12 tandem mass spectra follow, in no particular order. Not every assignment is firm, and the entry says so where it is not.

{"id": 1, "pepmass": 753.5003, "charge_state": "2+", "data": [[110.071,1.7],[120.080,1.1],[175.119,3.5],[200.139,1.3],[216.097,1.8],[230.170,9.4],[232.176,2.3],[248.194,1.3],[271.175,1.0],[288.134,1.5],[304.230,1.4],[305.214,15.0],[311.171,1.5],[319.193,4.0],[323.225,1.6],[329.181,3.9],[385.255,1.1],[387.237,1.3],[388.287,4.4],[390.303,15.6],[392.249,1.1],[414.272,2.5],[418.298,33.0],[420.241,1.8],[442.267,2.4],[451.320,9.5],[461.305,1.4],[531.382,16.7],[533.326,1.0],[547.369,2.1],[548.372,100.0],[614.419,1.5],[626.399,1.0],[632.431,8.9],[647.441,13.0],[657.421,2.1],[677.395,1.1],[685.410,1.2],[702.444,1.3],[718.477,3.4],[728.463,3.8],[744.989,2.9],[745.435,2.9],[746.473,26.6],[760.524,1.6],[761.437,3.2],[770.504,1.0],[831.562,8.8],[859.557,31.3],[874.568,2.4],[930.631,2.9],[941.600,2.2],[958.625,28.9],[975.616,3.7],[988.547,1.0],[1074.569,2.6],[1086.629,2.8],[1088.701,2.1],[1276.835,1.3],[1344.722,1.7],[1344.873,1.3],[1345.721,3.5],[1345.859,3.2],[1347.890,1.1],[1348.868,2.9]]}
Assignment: [+304.2071]-ILTNIVPK[+304.2071], confident
Monoisotopic mass: 1504.9838 Da
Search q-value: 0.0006
Fragment matches:
451.320  y1
548.372  y2
647.441  y3
760.524  y4
874.568  y5
975.616  y6
1088.701  y7
418.298  b1
531.382  b2
632.431  b3
746.473  b4
859.557  b5
958.625  b6
614.419  b3-H2O
728.463  b4-H2O
941.600  b6-NH3
390.303  a1
718.477  a4
831.562  a5
930.631  a6
744.989  precursor-NH3^2+
216.097  int(TN)
311.171  int(LTN-H2O)
329.181  int(LTN)
442.267  int(LTNI)
305.214  whole tag

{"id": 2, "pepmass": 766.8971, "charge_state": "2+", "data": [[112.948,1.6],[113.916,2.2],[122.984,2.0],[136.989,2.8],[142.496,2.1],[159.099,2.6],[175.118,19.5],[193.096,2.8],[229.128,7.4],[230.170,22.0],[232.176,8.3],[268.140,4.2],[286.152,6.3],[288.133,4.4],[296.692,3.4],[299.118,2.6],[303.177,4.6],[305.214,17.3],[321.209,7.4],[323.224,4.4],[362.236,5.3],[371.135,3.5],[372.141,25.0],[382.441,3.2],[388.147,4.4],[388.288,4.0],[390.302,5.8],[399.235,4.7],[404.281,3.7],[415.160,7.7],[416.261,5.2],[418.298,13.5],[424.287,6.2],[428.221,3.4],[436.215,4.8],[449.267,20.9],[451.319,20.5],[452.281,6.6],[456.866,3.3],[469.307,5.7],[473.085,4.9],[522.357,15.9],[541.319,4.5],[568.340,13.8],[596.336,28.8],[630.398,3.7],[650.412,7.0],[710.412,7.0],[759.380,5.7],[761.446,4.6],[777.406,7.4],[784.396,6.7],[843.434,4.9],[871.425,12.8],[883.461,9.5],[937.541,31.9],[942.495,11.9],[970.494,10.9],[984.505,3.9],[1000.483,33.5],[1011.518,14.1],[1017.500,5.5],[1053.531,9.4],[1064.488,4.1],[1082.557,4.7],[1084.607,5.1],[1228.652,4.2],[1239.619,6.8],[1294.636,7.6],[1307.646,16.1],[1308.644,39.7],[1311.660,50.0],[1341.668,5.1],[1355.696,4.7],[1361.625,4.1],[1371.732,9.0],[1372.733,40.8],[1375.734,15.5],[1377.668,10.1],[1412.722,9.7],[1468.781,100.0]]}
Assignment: [+304.2071]-FW[+31.9898]NSVM[+15.9949]IQR, possible
Fragment matches:
175.118  y1
303.177  y2
416.261  y3
452.281  b1
784.396  b3
871.425  b4
970.494  b5
286.152  y2-NH3
399.235  y3-NH3
1064.488  y8-NH3
1053.531  b6-CH4SO
424.287  a1
843.434  a4
942.495  a5
305.214  whole tag

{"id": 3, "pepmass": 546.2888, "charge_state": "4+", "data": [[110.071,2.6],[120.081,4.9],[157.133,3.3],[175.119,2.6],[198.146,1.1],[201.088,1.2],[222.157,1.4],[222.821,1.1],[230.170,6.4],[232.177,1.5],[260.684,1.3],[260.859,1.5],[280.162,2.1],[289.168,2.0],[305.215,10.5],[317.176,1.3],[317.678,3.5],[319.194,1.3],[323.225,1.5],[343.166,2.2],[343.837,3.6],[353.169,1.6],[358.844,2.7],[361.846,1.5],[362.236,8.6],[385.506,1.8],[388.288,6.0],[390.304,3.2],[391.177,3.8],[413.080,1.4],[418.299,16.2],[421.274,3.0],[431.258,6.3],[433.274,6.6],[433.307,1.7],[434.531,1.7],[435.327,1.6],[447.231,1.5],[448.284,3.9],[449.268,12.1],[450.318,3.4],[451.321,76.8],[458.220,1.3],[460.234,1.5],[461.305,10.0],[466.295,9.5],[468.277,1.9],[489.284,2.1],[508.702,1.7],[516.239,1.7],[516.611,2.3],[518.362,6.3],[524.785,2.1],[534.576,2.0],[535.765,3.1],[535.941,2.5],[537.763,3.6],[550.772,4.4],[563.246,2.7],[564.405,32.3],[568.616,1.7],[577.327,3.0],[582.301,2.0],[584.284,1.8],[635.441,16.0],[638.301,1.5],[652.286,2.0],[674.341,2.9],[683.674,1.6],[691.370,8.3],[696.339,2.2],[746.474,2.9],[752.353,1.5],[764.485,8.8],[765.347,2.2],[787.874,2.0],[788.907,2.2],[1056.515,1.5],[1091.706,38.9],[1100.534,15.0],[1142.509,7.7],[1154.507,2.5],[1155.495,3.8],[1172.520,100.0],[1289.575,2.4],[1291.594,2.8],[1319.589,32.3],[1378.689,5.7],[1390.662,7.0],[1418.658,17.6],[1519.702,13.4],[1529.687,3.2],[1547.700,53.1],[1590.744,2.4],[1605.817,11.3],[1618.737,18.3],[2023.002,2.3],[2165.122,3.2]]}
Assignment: [+304.2071]-GSQGGLSQDFVEALK[+304.2071] and a calcium ion in place of two protons (+37.947 Da), position not fixed by the fragments, probable
Fragment matches:
451.321  y1
564.405  y2
635.441  y3
764.485  y4
582.301  y7^2+
1378.689  y9
1605.817  y12
362.236  b1
449.268  b2
577.327  b3
691.370  b5
1172.520  b9
1319.589  b10
1418.658  b11
1547.700  b12
1618.737  b13
433.307  y1-H2O
746.474  y4-H2O
431.258  b2-H2O
674.341  b5-NH3
1154.507  b9-H2O
1155.495  b9-NH3
1529.687  b12-H2O
421.274  a2
1291.594  a10
1390.662  a11
1519.702  a12
1590.744  a13
201.088  int(EA)
120.081  imm. F
305.215  whole tag

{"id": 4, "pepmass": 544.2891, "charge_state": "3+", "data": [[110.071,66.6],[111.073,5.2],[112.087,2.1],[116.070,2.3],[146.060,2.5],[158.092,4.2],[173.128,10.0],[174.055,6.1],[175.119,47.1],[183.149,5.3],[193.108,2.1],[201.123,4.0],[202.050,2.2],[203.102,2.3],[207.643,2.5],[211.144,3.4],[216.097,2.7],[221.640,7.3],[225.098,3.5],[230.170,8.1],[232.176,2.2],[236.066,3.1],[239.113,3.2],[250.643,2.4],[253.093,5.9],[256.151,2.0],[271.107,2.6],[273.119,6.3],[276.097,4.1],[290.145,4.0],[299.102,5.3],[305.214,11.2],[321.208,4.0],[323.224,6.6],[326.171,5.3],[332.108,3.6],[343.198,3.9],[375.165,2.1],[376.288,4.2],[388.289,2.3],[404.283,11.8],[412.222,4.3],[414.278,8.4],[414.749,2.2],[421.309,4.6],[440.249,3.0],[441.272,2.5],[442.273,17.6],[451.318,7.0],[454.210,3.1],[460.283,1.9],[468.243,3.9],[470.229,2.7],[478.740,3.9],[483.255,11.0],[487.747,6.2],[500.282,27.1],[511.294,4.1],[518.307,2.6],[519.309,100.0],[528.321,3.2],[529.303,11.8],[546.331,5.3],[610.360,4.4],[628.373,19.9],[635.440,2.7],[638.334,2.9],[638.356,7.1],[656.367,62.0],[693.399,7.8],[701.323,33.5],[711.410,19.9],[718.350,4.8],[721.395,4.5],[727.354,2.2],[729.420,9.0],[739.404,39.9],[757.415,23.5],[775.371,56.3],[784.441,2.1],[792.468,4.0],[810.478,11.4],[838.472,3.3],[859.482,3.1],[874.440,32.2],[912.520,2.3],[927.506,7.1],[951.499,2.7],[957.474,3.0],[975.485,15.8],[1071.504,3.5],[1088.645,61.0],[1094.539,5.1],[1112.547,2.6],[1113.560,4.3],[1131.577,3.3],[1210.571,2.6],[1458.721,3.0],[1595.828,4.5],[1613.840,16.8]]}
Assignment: [+304.2071]-VDHTVGW[+31.9898]PLDR, probable
Monoisotopic mass: 1629.8436 Da
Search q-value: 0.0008
Fragment matches:
175.119  y1
290.145  y2
500.282  y4
250.643  y4^2+
718.350  y5
775.371  y6
874.440  y7
975.485  y8
1112.547  y9
404.283  b1
519.309  b2
656.367  b3
757.415  b4
1131.577  b7
158.092  y1-NH3
273.119  y2-NH3
483.255  y4-NH3
701.323  y5-NH3
957.474  y8-H2O
1094.539  y9-H2O
638.356  b3-H2O
739.404  b4-H2O
838.472  b5-H2O
1113.560  b7-H2O
376.288  a1
628.373  a3
729.420  a4
173.128  int(TV-CO)
183.149  int(PL-CO)
201.123  int(TV)
211.144  int(PL)
225.098  int(DH-CO)
239.113  int(HT)
253.093  int(DH)
276.097  int(GW[+31.9898])
326.171  int(PLD)
375.165  int(VGW[+31.9898])
110.071  imm. H
112.087  imm. R-NH3
305.214  whole tag
111.073  imm. H isotope

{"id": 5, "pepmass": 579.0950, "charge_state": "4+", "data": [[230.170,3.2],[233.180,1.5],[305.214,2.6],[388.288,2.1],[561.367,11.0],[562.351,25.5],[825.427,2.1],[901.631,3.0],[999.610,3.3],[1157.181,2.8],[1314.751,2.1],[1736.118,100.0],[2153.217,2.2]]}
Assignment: [+304.2071]-K[+304.2071]FN[+0.9840]GK[+304.2071]PC[+45.9877]AGK[+304.2071], possible
Fragment matches:
825.427  y5
1314.751  y7
999.610  b3
561.367  y3-H2O
562.351  y3-NH3
1157.181  precursor^2+
305.214  whole tag

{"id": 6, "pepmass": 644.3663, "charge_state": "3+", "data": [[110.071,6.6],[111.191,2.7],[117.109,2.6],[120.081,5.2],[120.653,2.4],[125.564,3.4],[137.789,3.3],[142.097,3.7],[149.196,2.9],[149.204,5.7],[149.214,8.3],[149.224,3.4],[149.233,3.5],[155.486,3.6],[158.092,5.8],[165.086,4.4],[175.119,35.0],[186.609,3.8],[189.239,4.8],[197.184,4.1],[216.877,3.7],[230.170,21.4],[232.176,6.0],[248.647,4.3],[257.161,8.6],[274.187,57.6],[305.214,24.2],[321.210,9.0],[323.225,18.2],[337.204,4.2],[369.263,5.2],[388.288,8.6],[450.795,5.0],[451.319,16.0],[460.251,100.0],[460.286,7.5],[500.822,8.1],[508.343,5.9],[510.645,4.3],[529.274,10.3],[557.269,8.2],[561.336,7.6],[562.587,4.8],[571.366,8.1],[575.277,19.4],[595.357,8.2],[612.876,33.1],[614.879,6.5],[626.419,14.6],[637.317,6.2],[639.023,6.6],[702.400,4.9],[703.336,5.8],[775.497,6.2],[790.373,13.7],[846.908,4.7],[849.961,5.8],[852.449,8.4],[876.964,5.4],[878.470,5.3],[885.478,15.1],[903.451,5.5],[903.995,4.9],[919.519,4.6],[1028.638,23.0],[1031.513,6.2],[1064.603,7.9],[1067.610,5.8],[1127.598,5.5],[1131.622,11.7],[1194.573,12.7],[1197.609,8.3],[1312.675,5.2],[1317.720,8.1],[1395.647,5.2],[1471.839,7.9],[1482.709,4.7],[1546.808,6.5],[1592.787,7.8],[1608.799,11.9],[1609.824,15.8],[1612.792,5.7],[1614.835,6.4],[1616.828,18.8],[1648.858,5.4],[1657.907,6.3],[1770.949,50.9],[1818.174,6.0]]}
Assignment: [+304.2071]-K[+304.2071]YQISQN[+0.9840]GEVR, confident
Monoisotopic mass: 1930.0769 Da
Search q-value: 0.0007
Fragment matches:
175.119  y1
274.187  y2
460.251  y4
575.277  y5
703.336  y6
790.373  y7
903.451  y8
1031.513  y9
1194.573  y10
369.263  b1^2+
450.795  b2^2+
1028.638  b3
571.366  b4^2+
614.879  b5^2+
1471.839  b7
1657.907  b9
158.092  y1-NH3
257.161  y2-NH3
557.269  y5-H2O
305.214  whole tag

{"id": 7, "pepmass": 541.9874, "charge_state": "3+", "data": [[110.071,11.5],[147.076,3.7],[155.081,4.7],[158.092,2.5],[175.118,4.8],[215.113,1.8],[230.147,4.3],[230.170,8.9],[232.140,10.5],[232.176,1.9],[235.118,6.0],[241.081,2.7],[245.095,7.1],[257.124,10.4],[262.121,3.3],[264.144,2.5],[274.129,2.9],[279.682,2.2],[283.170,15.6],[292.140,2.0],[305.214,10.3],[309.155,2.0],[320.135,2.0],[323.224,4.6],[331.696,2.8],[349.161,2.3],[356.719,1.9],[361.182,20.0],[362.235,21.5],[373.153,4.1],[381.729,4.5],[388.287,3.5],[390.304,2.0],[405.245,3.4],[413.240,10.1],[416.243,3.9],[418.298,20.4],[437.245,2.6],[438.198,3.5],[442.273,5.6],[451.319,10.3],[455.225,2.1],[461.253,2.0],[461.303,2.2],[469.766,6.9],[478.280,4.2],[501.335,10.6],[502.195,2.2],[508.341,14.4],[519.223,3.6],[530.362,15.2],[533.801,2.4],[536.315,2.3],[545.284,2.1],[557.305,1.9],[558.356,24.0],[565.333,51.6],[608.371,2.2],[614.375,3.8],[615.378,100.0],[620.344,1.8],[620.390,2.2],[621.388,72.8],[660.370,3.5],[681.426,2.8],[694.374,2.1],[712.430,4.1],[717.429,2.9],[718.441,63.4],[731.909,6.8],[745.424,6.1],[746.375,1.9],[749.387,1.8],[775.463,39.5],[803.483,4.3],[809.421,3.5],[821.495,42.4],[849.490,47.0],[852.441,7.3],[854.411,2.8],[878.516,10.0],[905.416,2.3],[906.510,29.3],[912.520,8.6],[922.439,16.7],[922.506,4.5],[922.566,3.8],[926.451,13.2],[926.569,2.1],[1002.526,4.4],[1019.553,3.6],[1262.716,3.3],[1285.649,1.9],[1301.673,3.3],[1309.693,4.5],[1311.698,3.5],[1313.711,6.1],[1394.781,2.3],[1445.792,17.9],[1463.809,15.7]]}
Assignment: [+304.2071]-GPVGPHGPP[+15.9949]GK[+304.2071], likely
Fragment matches:
451.319  y1
508.341  y2
621.388  y3
718.441  y4
775.463  y5
912.520  y6
533.801  y8^2+
1262.716  y10
362.235  b1
558.356  b3
615.378  b4
712.430  b5
849.490  b6
906.510  b7
416.243  b6-H2O^2+
530.362  a3
821.495  a6
878.516  a7
536.315  precursor-NH3^3+
155.081  int(GP)
235.118  int(PH)
292.140  int(GPH)
349.161  int(GPHG)
545.284  int(PVGPHG)
110.071  imm. H
305.214  whole tag

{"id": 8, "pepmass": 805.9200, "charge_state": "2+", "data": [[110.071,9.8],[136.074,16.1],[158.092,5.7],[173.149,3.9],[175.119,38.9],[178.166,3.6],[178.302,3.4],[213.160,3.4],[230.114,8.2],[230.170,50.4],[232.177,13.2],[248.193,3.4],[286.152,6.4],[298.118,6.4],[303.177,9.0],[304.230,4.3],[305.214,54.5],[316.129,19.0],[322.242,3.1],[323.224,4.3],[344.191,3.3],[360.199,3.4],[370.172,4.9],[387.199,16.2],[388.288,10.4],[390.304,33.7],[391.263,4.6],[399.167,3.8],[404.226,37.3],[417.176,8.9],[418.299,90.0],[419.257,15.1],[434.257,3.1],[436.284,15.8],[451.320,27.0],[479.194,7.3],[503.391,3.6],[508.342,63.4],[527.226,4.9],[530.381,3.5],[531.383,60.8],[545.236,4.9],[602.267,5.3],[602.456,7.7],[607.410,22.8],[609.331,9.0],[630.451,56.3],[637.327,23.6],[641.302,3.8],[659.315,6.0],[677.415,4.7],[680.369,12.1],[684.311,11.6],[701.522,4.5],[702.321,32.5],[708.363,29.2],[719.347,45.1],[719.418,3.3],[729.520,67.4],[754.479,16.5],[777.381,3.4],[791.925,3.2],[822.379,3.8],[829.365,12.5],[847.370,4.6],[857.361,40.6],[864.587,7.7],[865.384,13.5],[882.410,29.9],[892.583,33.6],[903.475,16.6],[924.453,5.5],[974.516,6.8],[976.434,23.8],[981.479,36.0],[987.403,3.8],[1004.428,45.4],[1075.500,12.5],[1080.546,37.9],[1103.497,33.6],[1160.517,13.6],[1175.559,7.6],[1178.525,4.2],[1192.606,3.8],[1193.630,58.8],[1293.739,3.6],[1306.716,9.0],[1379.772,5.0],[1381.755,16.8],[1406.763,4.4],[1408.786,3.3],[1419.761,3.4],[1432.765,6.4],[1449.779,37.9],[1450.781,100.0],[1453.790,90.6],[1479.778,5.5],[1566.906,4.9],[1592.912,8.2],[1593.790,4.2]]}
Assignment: [+304.2071]-NW[+31.9898]AC[+45.9877]FVGK[+304.2071], possible
Fragment matches:
451.320  y1
508.342  y2
607.410  y3
754.479  y4
903.475  y5
974.516  y6
419.257  b1
637.327  b2
708.363  b3
857.361  b4
1004.428  b5
1103.497  b6
1160.517  b7
1175.559  y7-NH3
987.403  b5-NH3
391.263  a1
609.331  a2
680.369  a3
829.365  a4
976.434  a5
1075.500  a6
305.214  whole tag

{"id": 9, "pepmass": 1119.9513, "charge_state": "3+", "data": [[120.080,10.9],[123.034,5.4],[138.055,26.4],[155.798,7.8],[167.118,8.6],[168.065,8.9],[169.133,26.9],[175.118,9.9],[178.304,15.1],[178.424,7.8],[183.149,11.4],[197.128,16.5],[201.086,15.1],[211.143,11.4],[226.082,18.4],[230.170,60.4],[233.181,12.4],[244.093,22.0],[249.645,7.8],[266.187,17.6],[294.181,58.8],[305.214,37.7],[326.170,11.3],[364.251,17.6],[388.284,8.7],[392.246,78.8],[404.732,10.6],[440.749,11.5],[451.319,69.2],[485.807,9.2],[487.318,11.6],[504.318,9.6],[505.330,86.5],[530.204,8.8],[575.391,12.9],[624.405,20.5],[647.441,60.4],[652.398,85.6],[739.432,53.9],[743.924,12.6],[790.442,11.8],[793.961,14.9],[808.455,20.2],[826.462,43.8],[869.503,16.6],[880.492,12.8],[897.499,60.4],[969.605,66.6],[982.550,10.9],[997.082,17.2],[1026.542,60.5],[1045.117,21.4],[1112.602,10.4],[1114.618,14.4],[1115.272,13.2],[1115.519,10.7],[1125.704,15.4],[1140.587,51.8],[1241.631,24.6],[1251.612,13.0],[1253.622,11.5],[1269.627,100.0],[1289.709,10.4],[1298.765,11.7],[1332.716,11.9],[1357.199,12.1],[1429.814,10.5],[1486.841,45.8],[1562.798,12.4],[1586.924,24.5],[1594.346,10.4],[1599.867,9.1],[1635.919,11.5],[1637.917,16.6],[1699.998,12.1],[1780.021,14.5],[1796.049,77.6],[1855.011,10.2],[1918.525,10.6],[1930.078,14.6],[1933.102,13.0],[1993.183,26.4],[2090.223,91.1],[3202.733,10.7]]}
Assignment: [+304.2071]-SLFSSAENEPPVPLVGNW[+3.9949]RPPQPVK[+304.2071], probable
Monoisotopic mass: 3356.8378 Da
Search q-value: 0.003
Fragment matches:
451.319  y1
647.441  y3
969.605  y6
1125.704  y7
1429.814  y9
1486.841  y10
743.924  y10^2+
1796.049  y13
1045.117  y16^2+
392.246  b1
505.330  b2
652.398  b3
739.432  b4
826.462  b5
897.499  b6
1026.542  b7
1140.587  b8
1269.627  b9
1562.798  b12
487.318  b2-H2O
808.455  b5-H2O
1251.612  b9-H2O
364.251  a1
624.405  a3
869.503  a6
1241.631  a9
169.133  int(PV-CO)
183.149  int(PL-CO)
197.128  int(PV)
201.086  int(AE)
211.143  int(PL)
226.082  int(EN-H2O)
244.093  int(EN)
294.181  int(PPV)
504.318  int(PPVPL)
120.080  imm. F
305.214  whole tag

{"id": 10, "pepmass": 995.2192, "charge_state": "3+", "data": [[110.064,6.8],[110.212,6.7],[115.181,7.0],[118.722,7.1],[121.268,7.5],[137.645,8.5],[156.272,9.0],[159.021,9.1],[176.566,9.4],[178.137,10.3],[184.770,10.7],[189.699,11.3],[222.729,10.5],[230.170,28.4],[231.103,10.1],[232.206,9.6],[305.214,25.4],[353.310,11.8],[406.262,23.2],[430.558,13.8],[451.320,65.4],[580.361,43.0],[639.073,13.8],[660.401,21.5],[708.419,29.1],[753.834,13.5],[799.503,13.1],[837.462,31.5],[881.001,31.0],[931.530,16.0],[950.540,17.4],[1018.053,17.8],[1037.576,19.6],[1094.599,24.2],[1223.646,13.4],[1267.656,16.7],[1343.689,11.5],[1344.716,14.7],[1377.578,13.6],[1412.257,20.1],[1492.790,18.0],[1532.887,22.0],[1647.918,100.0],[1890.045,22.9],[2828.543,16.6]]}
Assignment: [+304.2071]-TK[+304.2071]LEQQVD[-18.0106]DLEGSLEQEK[+304.2071], possible; alternatively [+304.2071]-TK[+304.2071]LE[-18.0106]QQVDDLEGSLEQEK[+304.2071], unlikely; alternatively [+304.2071]-TK[+304.2071]LEQQVDD[-18.0106]LEGSLEQEK[+304.2071], unlikely
Localization is not certain.
Fragment matches under the best match:
451.320  y1
580.361  y2
708.419  y3
837.462  y4
950.540  y5
1037.576  y6
1094.599  y7
1223.646  y8
406.262  b1
1532.887  b8
1647.918  b9
881.001  b10^2+
1890.045  b11
305.214  whole tag

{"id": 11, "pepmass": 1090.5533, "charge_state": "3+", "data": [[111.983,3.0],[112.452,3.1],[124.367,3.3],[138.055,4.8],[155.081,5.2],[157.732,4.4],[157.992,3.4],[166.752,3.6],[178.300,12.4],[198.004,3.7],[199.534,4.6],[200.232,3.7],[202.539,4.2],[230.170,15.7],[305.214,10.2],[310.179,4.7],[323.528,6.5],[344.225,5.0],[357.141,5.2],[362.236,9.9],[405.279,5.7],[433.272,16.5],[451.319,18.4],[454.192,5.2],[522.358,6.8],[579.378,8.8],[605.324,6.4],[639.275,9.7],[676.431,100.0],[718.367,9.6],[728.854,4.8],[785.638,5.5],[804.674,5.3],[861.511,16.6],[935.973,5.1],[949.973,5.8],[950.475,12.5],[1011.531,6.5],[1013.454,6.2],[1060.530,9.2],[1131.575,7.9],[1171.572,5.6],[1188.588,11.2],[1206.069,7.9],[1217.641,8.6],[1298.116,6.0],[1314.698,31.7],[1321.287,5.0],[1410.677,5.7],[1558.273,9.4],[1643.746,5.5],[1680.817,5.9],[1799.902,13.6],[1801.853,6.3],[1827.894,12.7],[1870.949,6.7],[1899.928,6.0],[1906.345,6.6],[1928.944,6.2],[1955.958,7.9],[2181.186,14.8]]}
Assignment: [+304.2071]-GAP[+15.9949]GDRGEAGPP[+15.9949]GPAGFAGPP[+15.9949]GADGQPGAK[+304.2071], likely
Fragment matches:
451.319  y1
522.358  y2
579.378  y3
676.431  y4
861.511  y6
1217.641  y10
1314.698  y11
362.236  b1
433.272  b2
718.367  b5
1060.530  b8
1131.575  b9
1188.588  b10
1680.817  b16
1827.894  b17
949.973  b18^2+
1955.958  b19
1410.677  y28-NH3^2+
1171.572  b10-NH3
405.279  a2
1799.902  a17
155.081  int(GP)
357.141  int(AP[+15.9949]GD)
454.192  int(PP[+15.9949]GAD)
305.214  whole tag
950.475  b18^2+ isotope

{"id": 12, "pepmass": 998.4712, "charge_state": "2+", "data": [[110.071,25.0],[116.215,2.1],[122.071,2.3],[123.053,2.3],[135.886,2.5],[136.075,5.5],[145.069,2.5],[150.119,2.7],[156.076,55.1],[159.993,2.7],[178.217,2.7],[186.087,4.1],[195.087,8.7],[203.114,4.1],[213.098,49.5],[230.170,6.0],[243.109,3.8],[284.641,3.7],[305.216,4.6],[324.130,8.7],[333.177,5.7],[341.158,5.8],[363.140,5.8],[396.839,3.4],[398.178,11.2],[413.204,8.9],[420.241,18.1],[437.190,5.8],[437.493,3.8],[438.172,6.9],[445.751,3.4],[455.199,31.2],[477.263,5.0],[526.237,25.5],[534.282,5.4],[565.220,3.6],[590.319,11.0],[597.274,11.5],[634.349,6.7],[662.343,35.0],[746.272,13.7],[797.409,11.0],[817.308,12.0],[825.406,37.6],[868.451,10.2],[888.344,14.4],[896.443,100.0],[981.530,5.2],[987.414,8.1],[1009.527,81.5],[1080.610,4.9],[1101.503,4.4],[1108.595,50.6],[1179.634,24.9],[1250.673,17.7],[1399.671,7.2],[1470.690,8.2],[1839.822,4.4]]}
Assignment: [+304.2071]-DGGQYALVAAC[+45.9877]AAGGQGH, probable
Fragment matches:
156.076  y1
213.098  y2
341.158  y3
398.178  y4
455.199  y5
526.237  y6
597.274  y7
746.272  y8
817.308  y9
888.344  y10
987.414  y11
420.241  b1
477.263  b2
534.282  b3
662.343  b4
825.406  b5
896.443  b6
1009.527  b7
1108.595  b8
1179.634  b9
1250.673  b10
1399.671  b11
195.087  y2-H2O
324.130  y3-NH3
438.172  y5-NH3
634.349  a4
797.409  a5
868.451  a6
981.530  a7
186.087  int(GQ)
243.109  int(GGQ)
110.071  imm. H
136.075  imm. Y
305.216  whole tag

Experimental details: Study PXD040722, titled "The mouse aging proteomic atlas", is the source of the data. The specimen is from Mus musculus. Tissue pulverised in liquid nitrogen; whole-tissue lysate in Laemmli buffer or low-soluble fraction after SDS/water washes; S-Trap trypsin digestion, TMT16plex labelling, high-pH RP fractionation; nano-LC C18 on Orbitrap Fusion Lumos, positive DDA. Peptides were produced with trypsin as the protease. Analysis was carried out on Orbitrap Fusion Lumos.